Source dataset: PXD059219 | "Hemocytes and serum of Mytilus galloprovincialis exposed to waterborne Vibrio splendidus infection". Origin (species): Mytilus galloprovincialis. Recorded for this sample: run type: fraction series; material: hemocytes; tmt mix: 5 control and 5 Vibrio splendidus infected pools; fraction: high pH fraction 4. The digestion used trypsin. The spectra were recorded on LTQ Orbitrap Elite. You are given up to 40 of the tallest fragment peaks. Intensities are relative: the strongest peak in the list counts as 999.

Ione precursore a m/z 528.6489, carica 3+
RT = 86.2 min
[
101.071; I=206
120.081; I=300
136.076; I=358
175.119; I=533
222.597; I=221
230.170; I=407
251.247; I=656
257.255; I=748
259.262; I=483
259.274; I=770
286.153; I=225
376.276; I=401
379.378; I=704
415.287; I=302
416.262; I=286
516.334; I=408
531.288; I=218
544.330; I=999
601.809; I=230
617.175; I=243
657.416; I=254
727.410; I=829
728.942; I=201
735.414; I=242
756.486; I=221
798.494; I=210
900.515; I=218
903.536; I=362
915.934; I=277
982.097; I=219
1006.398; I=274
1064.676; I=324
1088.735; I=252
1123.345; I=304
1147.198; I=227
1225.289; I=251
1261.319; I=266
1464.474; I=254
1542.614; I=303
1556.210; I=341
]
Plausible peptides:
- GK[TMT6plex]ELVTPVDLQR (99%)
Modified residues: a TMT 6/10/11-plex tag on K2
Calculated monoisotopic mass: 1582.9245 Da
Precursor mass error: +0.2 ppm
Intensity explained: 34%
Bonds covered: 8 of 11
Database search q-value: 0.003
Residues whose order the peaks leave open: G1-K2, P7-V8, L10-Q11
Peak assignments: [(544.33, "b3"), (727.41, "y6"), (175.12, "y1"), (516.33, "a3"), (230.17, "tag ion"), (415.29, "b2"), (416.26, "y3"), (657.42, "b4"), (286.15, "y2-NH3"), (756.49, "b5"), (531.29, "y4"), (101.07, "imm Q")]